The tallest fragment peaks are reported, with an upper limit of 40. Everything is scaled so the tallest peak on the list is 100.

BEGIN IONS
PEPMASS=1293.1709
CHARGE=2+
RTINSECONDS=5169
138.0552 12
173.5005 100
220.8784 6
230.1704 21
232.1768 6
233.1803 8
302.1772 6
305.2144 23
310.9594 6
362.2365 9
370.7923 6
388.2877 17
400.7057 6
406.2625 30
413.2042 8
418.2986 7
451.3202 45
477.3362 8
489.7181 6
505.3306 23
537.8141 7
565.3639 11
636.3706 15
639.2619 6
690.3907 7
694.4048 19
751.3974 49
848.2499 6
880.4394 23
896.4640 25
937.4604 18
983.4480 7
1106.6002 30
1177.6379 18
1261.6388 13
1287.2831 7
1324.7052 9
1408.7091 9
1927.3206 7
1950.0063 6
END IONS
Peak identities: 451.3202 is y(1) +K[+304.2071]; 565.3639 is y(2) +N; 694.4048 is y(3) +E; 896.4640 is y(5) +SD; 1106.6002 is y(7) +PL; 1177.6379 is y(8) +A; 1324.7052 is y(9) +F; 406.2625 is b(1) +[+304.2071]-T; 505.3306 is b(2) +V; 636.3706 is b(3) +M; 751.3974 is b(4) +D; 880.4394 is b(5) +E; 937.4604 is b(6) +G; 1261.6388 is b(9) +PQV; 1408.7091 is b(10) +F; 477.3362 is a(2); 413.2042 is internal-PLSD; 305.2144 is whole tag
First choice: [+304.2071]-TVMDEGPQVFAPLSDENK[+304.2071] (0.99)
Mods: a TMTpro tag on the N-terminus and a TMTpro tag on K18
Chemical formula: C101[13C]14H183N23[15N]4O37S
Matched intensity: 58%
Bonds covered: 13 of 17
Species: Rattus norvegicus
Residues whose order the peaks leave open: P7-V9, P12-L13, S14-D15

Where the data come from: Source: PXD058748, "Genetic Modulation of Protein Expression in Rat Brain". The sample derives from Rattus norvegicus. The digesting enzyme was trypsin. The spectra come from Orbitrap Fusion, and fragmentation was by HCD.